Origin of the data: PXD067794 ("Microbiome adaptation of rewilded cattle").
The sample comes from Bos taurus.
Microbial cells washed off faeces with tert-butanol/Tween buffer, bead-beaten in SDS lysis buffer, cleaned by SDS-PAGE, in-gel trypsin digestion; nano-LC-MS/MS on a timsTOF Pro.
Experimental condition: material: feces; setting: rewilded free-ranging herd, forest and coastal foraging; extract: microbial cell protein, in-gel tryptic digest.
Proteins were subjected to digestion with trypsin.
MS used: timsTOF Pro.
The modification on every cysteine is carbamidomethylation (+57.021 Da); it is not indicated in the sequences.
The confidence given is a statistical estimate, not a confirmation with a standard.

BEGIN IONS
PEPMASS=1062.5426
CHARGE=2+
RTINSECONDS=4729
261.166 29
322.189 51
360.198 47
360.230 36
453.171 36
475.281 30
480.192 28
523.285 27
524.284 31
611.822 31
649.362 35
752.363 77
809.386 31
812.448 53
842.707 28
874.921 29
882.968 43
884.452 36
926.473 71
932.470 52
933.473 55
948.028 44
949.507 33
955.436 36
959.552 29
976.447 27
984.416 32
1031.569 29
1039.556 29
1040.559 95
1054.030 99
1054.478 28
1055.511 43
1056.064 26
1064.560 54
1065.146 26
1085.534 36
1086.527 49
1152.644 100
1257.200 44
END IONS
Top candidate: LFVYNDGYLLNYDLVFR (very high, 99%)
Calculated mass: 2123.0728 Da
Precursor error: -1.0 ppm
Protein's organism: Bos taurus
Order taken from the database: L1-F2, Y4-D6, N11-Y12, D13-V15, F16-R17
Marked peaks: 1152.64 = y9, 1054.03 = p-NH3 2+, 752.36 = b6, 926.47 = y7, 932.47 = y15 2+, 322.19 = y2, 1085.53 = b9, 360.23 = b3, 649.36 = y5, 809.39 = b7, 1039.56 = y8